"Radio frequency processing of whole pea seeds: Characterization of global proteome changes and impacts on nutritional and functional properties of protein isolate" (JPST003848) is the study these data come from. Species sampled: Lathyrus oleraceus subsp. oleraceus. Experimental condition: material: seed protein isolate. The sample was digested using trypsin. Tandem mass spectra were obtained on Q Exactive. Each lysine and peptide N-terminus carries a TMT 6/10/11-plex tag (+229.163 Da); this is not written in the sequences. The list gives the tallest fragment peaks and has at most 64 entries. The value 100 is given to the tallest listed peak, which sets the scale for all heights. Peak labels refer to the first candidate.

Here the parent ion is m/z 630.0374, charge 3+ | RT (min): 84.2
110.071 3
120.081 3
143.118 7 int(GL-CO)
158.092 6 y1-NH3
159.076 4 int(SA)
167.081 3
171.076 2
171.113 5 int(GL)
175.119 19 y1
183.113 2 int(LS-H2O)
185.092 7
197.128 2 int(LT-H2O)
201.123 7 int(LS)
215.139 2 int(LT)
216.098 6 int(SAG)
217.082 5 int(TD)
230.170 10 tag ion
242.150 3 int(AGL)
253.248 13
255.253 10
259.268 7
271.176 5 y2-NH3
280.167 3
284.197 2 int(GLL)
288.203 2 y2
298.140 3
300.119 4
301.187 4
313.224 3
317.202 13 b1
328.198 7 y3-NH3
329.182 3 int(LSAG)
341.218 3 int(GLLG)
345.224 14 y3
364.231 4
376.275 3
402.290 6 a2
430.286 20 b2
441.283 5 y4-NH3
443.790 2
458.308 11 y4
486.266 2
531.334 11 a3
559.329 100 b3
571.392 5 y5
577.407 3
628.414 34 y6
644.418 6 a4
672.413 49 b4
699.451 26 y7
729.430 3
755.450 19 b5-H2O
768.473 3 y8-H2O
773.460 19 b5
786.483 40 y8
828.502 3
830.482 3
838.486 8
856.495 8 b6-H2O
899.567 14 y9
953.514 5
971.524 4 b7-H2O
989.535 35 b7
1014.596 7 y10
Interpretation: SLELTTDLSAGLLGIR
Probability: 0.99
Modified residues: only the fixed ones
Calculated mass: 1887.0880 Da
Matched intensity: 85%
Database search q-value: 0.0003
Stretches of unproven order: none